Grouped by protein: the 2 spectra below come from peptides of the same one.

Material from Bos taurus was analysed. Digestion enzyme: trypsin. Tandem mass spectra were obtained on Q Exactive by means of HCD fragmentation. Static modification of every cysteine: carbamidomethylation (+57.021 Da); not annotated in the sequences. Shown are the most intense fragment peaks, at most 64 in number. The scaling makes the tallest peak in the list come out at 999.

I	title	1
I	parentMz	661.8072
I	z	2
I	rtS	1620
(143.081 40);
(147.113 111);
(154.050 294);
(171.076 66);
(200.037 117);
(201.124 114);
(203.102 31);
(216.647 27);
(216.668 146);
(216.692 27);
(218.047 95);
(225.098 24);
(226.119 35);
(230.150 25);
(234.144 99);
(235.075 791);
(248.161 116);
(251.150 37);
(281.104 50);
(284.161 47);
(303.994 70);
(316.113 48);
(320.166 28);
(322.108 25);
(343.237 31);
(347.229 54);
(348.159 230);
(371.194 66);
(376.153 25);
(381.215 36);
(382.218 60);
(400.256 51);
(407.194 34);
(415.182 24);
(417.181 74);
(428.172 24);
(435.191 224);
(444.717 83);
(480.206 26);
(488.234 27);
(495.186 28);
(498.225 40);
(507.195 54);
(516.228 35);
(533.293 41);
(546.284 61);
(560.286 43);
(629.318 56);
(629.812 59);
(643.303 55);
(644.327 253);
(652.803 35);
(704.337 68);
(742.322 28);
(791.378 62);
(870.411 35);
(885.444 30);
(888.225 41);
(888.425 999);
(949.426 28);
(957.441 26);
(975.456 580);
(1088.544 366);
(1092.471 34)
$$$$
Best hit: SM(ox)ISPSGSCGPVK
Reliability: 99%
Interpreted peaks: 888.425 (y9+), 235.075 (b2+), 975.456 (y10+), 1088.544 (y11+), 348.159 (b3+), 435.191 (b4+), 201.124 (int IS), 147.113 (y1+), 444.717 (y9++), 417.181 (b4-H2O+), 704.337 (y7+), 171.076 (b2-CH4SO+), 371.194 (b4-CH4SO+), 791.378 (y8+), 629.812 (prec-CH4SO++), 400.256 (y4+), 284.161 (b3-CH4SO+), 560.286 (y5+), 870.411 (y9-H2O+), 652.803 (prec-H2O++), 407.194 (a4+), 343.237 (y3+), 320.166 (a3+), 488.234 (y10++), 957.441 (y10-H2O+)

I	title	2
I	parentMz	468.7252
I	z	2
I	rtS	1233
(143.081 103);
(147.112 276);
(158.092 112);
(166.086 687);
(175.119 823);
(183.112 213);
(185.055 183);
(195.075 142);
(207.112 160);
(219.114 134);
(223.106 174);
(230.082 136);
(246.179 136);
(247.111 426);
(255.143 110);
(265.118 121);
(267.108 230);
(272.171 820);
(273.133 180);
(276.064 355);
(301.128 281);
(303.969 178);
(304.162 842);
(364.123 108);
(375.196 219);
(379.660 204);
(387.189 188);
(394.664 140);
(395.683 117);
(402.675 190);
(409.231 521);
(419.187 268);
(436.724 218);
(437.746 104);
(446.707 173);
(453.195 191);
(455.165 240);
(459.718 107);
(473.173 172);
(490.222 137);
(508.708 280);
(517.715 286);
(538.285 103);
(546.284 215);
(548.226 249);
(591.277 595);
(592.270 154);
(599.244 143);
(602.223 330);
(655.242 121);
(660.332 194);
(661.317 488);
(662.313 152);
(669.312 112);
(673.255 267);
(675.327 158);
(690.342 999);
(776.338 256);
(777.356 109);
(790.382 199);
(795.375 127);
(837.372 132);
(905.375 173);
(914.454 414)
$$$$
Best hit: VM(ox)VTDAER
Reliability: 99%
Interpreted peaks: 690.342 (y6+), 304.162 (y2+), 175.119 (y1+), 591.277 (y5+), 247.111 (b2+), 419.187 (y7++), 375.196 (y3+), 436.724 (prec-CH4SO++), 183.112 (b2-CH4SO+), 387.189 (int VTDA), 490.222 (y4+), 219.114 (a2+), 837.372 (y7+), 158.092 (y1-NH3+), 459.718 (prec-H2O++)

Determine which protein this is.
General transcription factor II-I (GTF2I, A7MB80).

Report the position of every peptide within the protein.
VMVTDAER (199-206), SMISPSGSCGPVK (207-219).

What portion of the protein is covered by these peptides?
They cover 2% of the protein, 21 of its 978 residues.